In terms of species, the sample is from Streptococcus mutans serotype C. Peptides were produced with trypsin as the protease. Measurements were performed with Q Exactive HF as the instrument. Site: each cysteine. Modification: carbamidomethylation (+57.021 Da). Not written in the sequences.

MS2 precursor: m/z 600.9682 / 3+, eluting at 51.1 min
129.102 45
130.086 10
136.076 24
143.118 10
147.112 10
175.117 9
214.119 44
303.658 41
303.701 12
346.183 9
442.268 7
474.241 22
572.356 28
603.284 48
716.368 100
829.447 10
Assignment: VNISDSQNNILEQGNR, fairly high, 90%
PTMs: none | Molecular formula: C72H121N25O29 | Mass error: +3.6 ppm | Backbone bonds with an ion: 7 of 15 | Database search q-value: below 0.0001
Labelled peaks:
y6	716.368
y5	603.284
b2	214.119
y4	474.241
y7	829.447
y3	346.183
y1	175.117